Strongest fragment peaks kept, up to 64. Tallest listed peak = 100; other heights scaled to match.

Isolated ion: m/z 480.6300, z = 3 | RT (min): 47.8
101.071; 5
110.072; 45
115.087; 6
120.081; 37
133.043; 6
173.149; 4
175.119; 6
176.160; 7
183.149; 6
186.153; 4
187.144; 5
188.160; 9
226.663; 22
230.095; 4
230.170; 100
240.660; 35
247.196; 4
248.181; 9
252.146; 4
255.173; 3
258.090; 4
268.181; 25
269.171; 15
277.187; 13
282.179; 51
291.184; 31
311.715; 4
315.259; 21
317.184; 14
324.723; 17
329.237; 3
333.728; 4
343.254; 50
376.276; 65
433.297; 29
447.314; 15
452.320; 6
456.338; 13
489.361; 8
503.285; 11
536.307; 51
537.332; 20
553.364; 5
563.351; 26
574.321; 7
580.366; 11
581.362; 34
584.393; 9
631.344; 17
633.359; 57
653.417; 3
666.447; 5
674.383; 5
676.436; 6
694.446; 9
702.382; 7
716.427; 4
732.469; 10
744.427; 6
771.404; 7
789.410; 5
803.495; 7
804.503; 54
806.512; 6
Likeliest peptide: (tmt)-LHTLIPC(cam)K(tmt)
Posterior probability: 0.90
Modifications: a TMT 6/10/11-plex tag on the N-terminus, carbamidomethylation on C7 and a TMT 6/10/11-plex tag on K8; Calculated mass: 1438.8736 Da; Bonds covered: 7 of 7; Protein's organism: Mus musculus; Stretches of unproven order: none
Annotated peaks: 110.072 = immonium H | 133.043 = immonium C(cam) | 230.095 = internal PC(cam)-CO | 230.170 = tag ion | 240.660 = b2++ | 258.090 = internal PC(cam) | 282.179 = b3-H2O++ | 291.184 = b3++ | 315.259 = a1 | 317.184 = y3++ | 343.254 = b1 | 376.276 = y1 | 452.320 = a2 | 536.307 = y2 | 553.364 = a3 | 563.351 = b3-H2O | 581.362 = b3 | 633.359 = y3 | 666.447 = a4 | 676.436 = b4-H2O | 694.446 = b4

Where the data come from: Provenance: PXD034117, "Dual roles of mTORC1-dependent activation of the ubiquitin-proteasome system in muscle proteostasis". Material from Mus musculus was analysed. Recorded for this sample: material: skeletal muscle. Cleaved with trypsin. The data come from Q Exactive HF.